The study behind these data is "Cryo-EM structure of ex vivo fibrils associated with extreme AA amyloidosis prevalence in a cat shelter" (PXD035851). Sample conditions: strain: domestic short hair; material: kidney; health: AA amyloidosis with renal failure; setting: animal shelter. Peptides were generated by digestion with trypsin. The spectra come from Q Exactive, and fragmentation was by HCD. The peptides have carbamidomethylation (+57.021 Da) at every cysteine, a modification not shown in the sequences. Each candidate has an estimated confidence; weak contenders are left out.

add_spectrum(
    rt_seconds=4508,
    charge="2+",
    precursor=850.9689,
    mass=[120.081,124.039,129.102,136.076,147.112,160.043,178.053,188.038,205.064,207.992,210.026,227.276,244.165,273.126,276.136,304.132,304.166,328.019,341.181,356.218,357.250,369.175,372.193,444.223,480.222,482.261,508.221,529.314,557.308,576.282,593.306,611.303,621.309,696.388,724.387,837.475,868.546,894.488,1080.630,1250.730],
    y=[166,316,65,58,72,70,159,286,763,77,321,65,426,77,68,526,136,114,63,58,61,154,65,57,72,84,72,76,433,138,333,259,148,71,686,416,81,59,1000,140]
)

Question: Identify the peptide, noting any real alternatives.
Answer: GM(+15.99)VFGIPDGVLELIPK [very strong]

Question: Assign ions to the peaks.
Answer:
| m/z | ion |
|---|---|
| 120.081 | Imm-F |
| 129.102 | y1-H2O |
| 147.112 | y1 |
| 205.064 | b2 |
| 244.165 | y2 |
| 276.136 | a3 |
| 304.132 | b3 |
| 304.166 | internal VFG |
| 356.218 | internal LEL |
| 357.250 | y3 |
| 369.175 | internal PDGV |
| 444.223 | b5-CH4SO |
| 482.261 | internal PDGVL |
| 508.221 | b5 |
| 557.308 | b6-CH4SO |
| 593.306 | a6 |
| 611.303 | internal PDGVLE |
| 621.309 | b6 |
| 868.546 | y8 |
| 1080.630 | y10 |
| 1250.730 | y12 |

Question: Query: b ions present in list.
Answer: b2, b3, b5 and b6.